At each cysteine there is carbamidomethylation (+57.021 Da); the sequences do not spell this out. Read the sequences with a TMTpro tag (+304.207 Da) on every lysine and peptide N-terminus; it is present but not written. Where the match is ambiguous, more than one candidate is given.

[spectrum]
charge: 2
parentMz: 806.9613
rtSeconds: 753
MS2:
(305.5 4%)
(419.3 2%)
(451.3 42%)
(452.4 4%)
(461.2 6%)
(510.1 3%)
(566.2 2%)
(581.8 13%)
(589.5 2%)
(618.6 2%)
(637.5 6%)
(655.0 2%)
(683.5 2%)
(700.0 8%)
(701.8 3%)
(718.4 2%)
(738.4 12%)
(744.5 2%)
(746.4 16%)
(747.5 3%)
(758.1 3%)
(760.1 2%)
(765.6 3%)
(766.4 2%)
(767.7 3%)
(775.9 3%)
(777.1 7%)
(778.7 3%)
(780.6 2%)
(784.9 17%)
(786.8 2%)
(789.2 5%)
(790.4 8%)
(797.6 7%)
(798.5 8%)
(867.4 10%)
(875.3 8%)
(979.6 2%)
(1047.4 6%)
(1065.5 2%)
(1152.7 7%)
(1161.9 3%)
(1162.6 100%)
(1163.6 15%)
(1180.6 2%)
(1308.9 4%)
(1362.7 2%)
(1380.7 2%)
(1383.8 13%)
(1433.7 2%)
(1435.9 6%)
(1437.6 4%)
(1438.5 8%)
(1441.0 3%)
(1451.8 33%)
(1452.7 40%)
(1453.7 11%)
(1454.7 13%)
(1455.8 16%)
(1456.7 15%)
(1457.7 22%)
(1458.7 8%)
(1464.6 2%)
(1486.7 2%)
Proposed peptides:
- RGVEETADK: 0.99
PTMs: only the fixed ones
Chemical formula: C56[13C]14H119N15[15N]4O23
Error: +0.2 ppm
Intensity explained: 43%
Cleavages seen: 6 of 8
Residues whose order the peaks leave open: G2-E4
Peaks accounted for:
mz,ion
451.3,y1
452.4,y1 13C
461.2,b1
566.2,y2
581.8,b8 2+
589.5,a3
637.5,y3
718.4,a4
738.4,y4
746.4,b4
747.5,b4 13C
867.4,y5
1047.4,b7
1152.7,y8
1162.6,b8
1163.6,b8 13C

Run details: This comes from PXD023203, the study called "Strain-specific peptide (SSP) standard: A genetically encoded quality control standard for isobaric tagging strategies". Organism(s): Mus musculus. Experimental condition: material: liver; mixed channels: liver from 8 mouse strains (129S1/SvImJ, A/J, C57BL/6J, CAST/EiJ, NOD/ShiLtJ, NZO/HlLtJ, PWK/PhJ, WSB/EiJ). Enzymatic digestion was performed using trypsin. The spectra come from Orbitrap Eclipse, and fragmentation was by CID. Fragment masses are of low resolution, good to about 0.5 m/z.